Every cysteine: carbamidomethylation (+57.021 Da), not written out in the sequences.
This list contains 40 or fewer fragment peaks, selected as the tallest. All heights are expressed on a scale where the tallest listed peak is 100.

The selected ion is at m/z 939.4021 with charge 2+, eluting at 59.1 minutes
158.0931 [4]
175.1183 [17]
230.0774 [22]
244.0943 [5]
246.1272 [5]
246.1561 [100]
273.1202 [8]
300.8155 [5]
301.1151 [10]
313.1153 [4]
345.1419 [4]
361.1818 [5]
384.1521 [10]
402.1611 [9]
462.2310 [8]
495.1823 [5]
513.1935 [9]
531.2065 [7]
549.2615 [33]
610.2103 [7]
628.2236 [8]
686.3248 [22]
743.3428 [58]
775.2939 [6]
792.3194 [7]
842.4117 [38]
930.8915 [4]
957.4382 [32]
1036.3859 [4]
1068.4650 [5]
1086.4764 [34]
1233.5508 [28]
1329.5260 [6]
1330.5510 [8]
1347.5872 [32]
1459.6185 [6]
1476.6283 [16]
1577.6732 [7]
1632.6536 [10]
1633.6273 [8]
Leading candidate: GGDATENFEDVGHSTDAR
Assignment confidence: confident, 99%
Runners-up: -
Modified residues: none
Molecular formula: C75H112N24O33
Calculated monoisotopic mass: 1876.7824 Da
Precursor error: +3.9 ppm
Share of listed intensity explained: 95%
Backbone bonds with an ion: 15 of 17
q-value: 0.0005
Peptide ends: one end was not made by the enzyme
Peak labels: 158.09 is y1-NH3, 175.12 is y1, 230.08 is b3, 244.09 is int(EN), 246.16 is y2, 273.12 is a4, 301.12 is b4, 345.14 is int(TEN), 361.18 is y3, 384.15 is b5-H2O, 402.16 is b5, 462.23 is y4, 513.19 is b6-H2O, 531.21 is b6, 549.26 is y5, 628.22 is b7-NH3, 686.32 is y6, 743.34 is y7, 775.29 is b8-NH3, 792.32 is b8, 842.41 is y8, 930.89 is precursor-NH3++, 957.44 is y9, 1036.39 is b10, 1068.47 is y10-H2O, 1086.48 is y10, 1233.55 is y11, 1329.53 is b13, 1330.55 is y12-NH3, 1347.59 is y12, 1459.62 is y13-NH3, 1476.63 is y13, 1577.67 is y14, 1632.65 is b16

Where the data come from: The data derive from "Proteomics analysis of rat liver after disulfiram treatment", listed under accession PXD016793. This one is from Rattus norvegicus. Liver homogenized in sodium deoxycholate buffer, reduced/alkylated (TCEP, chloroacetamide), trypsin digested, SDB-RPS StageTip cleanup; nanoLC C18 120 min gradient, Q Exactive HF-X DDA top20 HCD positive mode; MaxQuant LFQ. Recorded for this sample: strain: Sprague-Dawley; material: liver; treatment: disulfiram; dose: 100 mg/kg body weight; medium: standard diet; time: 12 weeks. The protease used was trypsin. Peptides were fragmented with HCD.